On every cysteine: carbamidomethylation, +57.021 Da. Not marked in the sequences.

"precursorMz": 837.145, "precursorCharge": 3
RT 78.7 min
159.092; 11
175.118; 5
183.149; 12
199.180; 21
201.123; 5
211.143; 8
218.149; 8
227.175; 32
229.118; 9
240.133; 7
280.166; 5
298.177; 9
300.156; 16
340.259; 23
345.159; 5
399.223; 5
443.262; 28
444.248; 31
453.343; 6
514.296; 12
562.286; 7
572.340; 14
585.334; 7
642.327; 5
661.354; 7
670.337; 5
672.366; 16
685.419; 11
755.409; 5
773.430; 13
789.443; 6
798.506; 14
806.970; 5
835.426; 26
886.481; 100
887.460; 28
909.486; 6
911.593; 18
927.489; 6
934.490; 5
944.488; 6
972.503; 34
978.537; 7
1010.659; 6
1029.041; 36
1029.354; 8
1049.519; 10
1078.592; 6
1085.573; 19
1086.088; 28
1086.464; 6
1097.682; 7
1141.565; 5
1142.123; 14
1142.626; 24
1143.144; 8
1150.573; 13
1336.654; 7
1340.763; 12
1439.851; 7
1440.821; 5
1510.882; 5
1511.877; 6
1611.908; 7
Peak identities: 175.12 y1, 199.18 a2, 227.18 b2, 340.26 b3, 453.34 b4, 685.42 b13-H2O^2+, 773.43 y13^2+, 886.48 y15^2+, 972.50 y17^2+, 1029.04 y18^2+, 1142.12 y20^2+, 1142.63 y20^2+ iso1
Best hit: LLLLIGDPEGPRLPYQAEFLVR [highly likely] or AAPLSLCALTAVDQSVLLLKPEAK selected as M+1 [less likely]
Elemental formula: C118H189N29O31 | Share of listed intensity explained: 38% | Protein: Alpha-sarcoglycan (Sgca, P82350) | Location: 120-141
Probable second peptide in the scan: VEAVYVLGTQLWTDVYSAAPAGAK/3 at m/z 837.10, with 218.15 y2, 229.12 b2, 300.16 b3, 399.22 b4, 443.26 y5, 514.30 y6, 562.29 b5, 585.33 y7, 661.35 b6, 672.37 y8, 835.43 y9, 1049.52 y11, 1150.57 y12, 1336.65 y13

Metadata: The sample was prepared from Mus musculus. Tibialis anterior muscles pooled per group (3-6 mice), proteins extracted and trypsin digested, diGly (K-ε-GG) peptides enriched with the PTMScan Ubiquitin Remnant Motif kit, LC-MS/MS on Orbitrap Fusion Lumos. Conditions of this sample: material: tibialis anterior muscle (pooled); extract: diGly (K-ε-GG) ubiquitin remnant peptide enrichment. The proteins underwent trypsin digestion. The fragmentation method was HCD, and the measurements were made on Orbitrap Fusion Lumos.